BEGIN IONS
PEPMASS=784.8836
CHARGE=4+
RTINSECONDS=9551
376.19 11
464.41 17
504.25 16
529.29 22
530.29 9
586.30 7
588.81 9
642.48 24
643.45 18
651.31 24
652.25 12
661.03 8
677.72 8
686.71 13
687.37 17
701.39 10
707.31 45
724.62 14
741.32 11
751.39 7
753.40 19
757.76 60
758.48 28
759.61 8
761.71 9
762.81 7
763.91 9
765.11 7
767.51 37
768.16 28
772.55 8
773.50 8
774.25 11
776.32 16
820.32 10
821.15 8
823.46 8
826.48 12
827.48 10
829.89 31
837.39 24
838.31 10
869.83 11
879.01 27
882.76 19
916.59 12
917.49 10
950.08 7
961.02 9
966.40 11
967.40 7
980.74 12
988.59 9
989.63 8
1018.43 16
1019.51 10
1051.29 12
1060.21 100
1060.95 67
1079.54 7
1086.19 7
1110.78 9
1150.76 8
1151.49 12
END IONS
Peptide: (+229.16)-SVILDC(+57.02)TPTGTHDHYMLEWFLTDR
Estimated probability: 99%
Alternatives: none close
Mods: a TMT 6/10/11-plex tag on the N-terminus and carbamidomethylation on C6
Molecular formula: C137[13C]4H211N34[15N]O42S2
Calculated mass: 3135.4997 Da
Precursor error: +1.8 ppm
Intensity explained: 39%
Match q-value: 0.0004
Protein: Basal cell adhesion molecule (BCAM, P50895)
Residues: 48-71
Species: Homo sapiens
Observed mass: 3135.505 Da
Stretches of unproven order: S1-I3, D5-C6, P8-T9, G10-M16, L21-T22, D23-R24
Ions assigned: 504.25 = y4, 529.29 = b3, 530.29 = b3 isotope, 642.48 = b4, 651.31 = y5, 652.25 = y5 isotope, 707.31 = y17(3+), 767.51 = b18(3+), 837.39 = y6, 838.31 = y6 isotope, 950.08 = b22(3+), 961.02 = y15(2+), 966.40 = y7, 967.40 = y7 isotope, 1018.43 = b7, 1019.51 = b7 isotope, 1060.21 = y17(2+), 1079.54 = y8, 1086.19 = b17(2+), 1110.78 = y18(2+), 1150.76 = b18(2+)

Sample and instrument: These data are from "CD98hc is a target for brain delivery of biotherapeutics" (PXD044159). This one is from Homo sapiens. For digestion, trypsin was used. How were the spectra acquired? On Orbitrap Fusion, using CID. Fragment masses are of low resolution, good to about 0.5 m/z.